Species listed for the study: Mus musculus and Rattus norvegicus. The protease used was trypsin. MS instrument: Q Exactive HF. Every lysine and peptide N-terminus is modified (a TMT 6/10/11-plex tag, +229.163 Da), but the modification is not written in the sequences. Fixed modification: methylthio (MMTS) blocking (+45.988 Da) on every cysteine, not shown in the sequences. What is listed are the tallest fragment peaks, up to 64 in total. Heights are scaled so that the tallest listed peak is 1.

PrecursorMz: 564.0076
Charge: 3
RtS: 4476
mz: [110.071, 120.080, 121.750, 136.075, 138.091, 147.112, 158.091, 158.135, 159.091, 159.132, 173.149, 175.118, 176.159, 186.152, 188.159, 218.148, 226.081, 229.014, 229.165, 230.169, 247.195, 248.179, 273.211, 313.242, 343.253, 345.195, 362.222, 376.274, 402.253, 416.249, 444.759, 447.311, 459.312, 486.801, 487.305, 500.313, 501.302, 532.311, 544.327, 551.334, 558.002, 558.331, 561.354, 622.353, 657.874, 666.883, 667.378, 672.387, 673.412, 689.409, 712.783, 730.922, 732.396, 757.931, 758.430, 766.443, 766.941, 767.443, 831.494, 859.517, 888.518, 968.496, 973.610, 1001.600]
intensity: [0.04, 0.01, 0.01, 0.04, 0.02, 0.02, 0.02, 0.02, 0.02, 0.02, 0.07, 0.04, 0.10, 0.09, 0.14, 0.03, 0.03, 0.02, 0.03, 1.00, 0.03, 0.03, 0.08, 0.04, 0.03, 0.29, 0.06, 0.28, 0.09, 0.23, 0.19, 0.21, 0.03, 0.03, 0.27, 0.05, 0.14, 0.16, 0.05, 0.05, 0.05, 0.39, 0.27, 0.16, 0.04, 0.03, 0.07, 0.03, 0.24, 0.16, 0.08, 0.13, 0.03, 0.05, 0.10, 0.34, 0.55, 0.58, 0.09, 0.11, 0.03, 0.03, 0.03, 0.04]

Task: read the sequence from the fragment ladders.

The precursor is at m/z 564.0076, its charge is 3+, and its neutral mass is 1689.001 Da.

y series, C-terminal residue first, counted from water plus a proton (19.018):
y1 376.274: +357.256 = K(+229.16)
y2 447.311: +71.037 = A
y3 561.354: +114.043 = N
y4 689.409: +128.055 = Q
y6 859.517: +170.108 = tentatively A + V, or G + L/I, order unknown
The last y ion falls 830.49 short of MH+, which corresponds to a stretch that the mass alone does not identify

b fragments, read from the N-terminus, starting with one proton (1.007):
b1 345.195: +344.188 = D with the terminal +229.16
b3 831.494: +486.299 = tentatively E + K(+229.16), order unknown
b4 888.518: +57.024 = G
b5 1001.600: +113.082 = L/I

From these steps alone: D[486.299 Da]GLQNAK. I and L are not distinguished.

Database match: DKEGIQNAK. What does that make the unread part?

K[+229.1629]E accounts for the 486.299 gap (calc. 486.300).
Whole peptide: calculated 1689.003 Da, measured 1689.001.

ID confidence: 99%
Interpreted peaks:
* 376.274 = y1
* 447.311 = y2
* 561.354 = y3
* 689.409 = y4
* 859.517 = y6
* 673.412 = y8++
* 345.195 = b1
* 831.494 = b3
* 416.249 = b3++
* 888.518 = b4
* 444.759 = b4++
* 1001.600 = b5
* 501.302 = b5++
* 622.353 = b7++
* 657.874 = b8++
* 544.327 = y3-NH3
* 672.387 = y4-NH3
* 973.610 = a5
* 558.002 = p-H2O+++
* 558.331 = p-NH3+++
* 230.169 = tag ion